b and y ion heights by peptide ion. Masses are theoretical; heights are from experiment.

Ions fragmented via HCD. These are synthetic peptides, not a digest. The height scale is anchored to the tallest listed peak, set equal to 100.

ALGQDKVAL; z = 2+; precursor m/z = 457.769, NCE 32
[132.102, 67] (y1),
[185.128, 85] (b2),
[203.139, 41] (y2),
[242.150, 14] (b3),
[370.208, 5] (b4),
[422.250, 4] (y8²⁺),
[430.302, 15] (y4),
[485.235, 8] (b5),
[545.329, 44] (y5),
[613.330, 11] (b6),
[673.388, 9] (y6),
[712.399, 54] (b7),
[730.409, 100] (y7),
[783.436, 22] (b8)

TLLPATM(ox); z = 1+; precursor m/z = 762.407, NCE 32
[166.053, 5] (y1),
[215.139, 13] (b2),
[267.101, 33] (y2),
[328.223, 3] (b3),
[338.138, 6] (y3),
[425.276, 1] (b4),
[435.191, 100] (y4),
[548.275, 10] (y5)

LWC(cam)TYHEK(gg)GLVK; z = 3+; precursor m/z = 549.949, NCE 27
[147.113, 7] (y1),
[246.181, 3] (y2),
[300.171, 11] (b2),
[416.287, 2] (y4),
[462.767, 3] (y7²⁺),
[544.298, 7] (y8²⁺),
[594.822, 8] (y9²⁺),
[658.425, 2] (y5),
[674.838, 100] (y10²⁺),
[767.877, 49] (y11²⁺),
[787.467, 4] (y6),
[924.526, 4] (y7),
[1188.637, 2] (y9)